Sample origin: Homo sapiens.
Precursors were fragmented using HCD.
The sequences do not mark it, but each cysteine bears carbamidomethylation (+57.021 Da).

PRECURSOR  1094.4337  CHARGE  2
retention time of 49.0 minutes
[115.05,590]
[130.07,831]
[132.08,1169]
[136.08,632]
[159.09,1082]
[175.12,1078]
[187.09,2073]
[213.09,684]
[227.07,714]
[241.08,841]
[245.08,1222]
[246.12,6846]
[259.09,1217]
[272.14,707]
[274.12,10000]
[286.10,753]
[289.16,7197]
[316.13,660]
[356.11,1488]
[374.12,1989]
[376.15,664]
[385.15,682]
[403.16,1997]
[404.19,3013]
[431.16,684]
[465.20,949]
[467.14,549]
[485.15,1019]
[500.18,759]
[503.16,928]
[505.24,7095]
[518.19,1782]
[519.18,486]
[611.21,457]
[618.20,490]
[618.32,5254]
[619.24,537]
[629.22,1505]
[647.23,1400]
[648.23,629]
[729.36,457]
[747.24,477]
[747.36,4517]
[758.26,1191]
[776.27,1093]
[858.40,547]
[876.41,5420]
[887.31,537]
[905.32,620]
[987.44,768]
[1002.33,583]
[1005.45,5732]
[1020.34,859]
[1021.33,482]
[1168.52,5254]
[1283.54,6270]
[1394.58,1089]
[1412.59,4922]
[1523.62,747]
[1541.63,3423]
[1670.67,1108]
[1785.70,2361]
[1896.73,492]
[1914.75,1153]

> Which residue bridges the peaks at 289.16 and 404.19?
Gap of 115.03 observed, consistent with residue mass 115.03 for aspartate (D).

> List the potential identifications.
SWEDEEEDYEEELTDNR [99%]

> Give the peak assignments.
136.08  immonium Y
159.09  immonium W
175.12  y1
227.07  int ED-H2O
241.08  int EE-H2O
245.08  int ED
246.12  a2
259.09  int EE
272.14  y2-NH3
274.12  b2
289.16  y2
316.13  int WE
356.11  int EDE-H2O
374.12  int EDE
385.15  b3-H2O
403.16  b3
404.19  y3
431.16  int WED
500.18  b4-H2O
503.16  int EDEE
505.24  y4
518.19  b4
618.32  y5
619.24  a5
629.22  b5-H2O
647.23  b5
729.36  y6-H2O
747.36  y6
758.26  b6-H2O
776.27  b6
858.40  y7-H2O
876.41  y7
887.31  b7-H2O
905.32  b7
987.44  y8-H2O
1002.33  b8-H2O
1005.45  y8
1020.34  b8
1168.52  y9
1283.54  y10
1394.58  y11-H2O
1412.59  y11
1523.62  y12-H2O
1541.63  y12
1670.67  y13
1785.70  y14
1896.73  y15-H2O
1914.75  y15

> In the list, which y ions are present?
y1, y2, y3, y4, y5, y6, y7, y8, y9, y10, y11, y12, y13, y14 and y15.

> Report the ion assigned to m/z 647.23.
The ion observed at m/z 647.23 is b5. It represents the first 5 residues (SWEDE), charge 1+.

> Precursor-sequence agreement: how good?
Expected m/z 1094.4273; deviation +5.9 ppm.

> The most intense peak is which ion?
The peak at m/z 274.12 is b2: the first 2 residues (SW), charge 1+.